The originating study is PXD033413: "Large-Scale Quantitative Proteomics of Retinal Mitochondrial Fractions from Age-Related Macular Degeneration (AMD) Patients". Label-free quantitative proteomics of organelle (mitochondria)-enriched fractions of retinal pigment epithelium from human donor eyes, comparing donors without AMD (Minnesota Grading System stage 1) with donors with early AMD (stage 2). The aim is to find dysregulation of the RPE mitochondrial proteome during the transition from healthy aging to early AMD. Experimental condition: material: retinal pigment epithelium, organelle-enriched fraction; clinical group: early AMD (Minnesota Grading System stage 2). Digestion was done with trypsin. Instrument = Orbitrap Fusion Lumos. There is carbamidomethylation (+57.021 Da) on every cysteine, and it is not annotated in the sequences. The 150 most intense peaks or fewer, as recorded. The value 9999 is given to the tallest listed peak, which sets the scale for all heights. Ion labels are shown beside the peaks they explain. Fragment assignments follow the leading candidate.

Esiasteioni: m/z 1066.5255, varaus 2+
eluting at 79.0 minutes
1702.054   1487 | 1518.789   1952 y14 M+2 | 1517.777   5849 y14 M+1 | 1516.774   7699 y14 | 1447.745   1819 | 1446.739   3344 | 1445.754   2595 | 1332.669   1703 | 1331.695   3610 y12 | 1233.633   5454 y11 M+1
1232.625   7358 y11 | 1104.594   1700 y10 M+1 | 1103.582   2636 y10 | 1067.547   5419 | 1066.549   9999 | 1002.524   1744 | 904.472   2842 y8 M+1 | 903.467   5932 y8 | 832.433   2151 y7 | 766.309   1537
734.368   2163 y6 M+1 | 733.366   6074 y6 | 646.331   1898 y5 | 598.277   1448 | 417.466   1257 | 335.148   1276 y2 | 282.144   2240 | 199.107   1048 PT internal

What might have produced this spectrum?
GCPTTVANVETVAVSPTICR
Certainty: confident, 99%

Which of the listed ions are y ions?
y2, y5, y6, y7, y8, y10, y11, y12 and y14.